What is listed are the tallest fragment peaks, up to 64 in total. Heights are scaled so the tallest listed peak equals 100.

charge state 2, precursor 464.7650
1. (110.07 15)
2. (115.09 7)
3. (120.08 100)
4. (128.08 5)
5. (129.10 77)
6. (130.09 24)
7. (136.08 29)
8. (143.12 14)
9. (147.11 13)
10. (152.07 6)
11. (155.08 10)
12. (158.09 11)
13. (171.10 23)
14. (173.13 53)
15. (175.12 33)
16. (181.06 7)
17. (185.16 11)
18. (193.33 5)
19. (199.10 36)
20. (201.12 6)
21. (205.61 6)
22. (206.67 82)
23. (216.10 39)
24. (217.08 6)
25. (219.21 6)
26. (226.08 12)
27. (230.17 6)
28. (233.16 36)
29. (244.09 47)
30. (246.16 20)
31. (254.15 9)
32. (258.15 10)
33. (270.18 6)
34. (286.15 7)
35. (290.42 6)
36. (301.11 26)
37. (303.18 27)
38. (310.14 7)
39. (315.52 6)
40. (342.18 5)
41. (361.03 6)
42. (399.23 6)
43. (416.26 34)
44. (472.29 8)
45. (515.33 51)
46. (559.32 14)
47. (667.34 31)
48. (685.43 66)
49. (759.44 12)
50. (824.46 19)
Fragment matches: 175.12 = y1 +R, 246.16 = y2 +A, 303.18 = y3 +G, 416.26 = y4 +L, 515.33 = y5 +V, 685.43 = y7 +GI, 244.09 = b2 +NE, 301.11 = b3 +G, 158.09 = y1-NH3, 286.15 = y3-NH3, 399.23 = y4-NH3, 226.08 = b2-H2O, 216.10 = a2, 270.18 = int(GIV)
Rank 1: NEGIVLGAR
Confidence: 99%
Modifications: none
Calculated monoisotopic mass: 927.5138 Da
Precursor mass error: +1.8 ppm
Bonds covered: 7 of 8
Observed mass: 927.515 Da

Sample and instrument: Organism: Pyrococcus furiosus. enzyme=trypsin. Spectra from Q Exactive HF.